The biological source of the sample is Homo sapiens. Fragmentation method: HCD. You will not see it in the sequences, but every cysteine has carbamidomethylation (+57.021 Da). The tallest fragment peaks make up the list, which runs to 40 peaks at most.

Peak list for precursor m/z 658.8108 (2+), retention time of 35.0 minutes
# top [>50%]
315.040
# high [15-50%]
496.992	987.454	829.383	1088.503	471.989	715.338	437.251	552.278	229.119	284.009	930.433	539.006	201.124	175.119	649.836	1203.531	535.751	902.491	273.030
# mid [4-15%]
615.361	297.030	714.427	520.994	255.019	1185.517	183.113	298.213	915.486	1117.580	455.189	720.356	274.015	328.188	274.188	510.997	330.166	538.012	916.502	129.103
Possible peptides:
- LDTGTNYDYVR: confident, 99%
Molecular formula: C57H85N15O21
Calculated monoisotopic mass: 1315.6044 Da
Error: +2.0 ppm
Observed mass: 1315.607 Da
Stretches of unproven order: none
Interpreted peaks:
987.454  y8
829.383  y6
1088.503  y9
715.338  y5
437.251  y3
552.278  y4
229.119  b2
930.433  y7
201.124  a2
175.119  y1
1203.531  y10
535.751  y9-H2O²⁺
1185.517  y10-H2O
274.188  y2
330.166  b3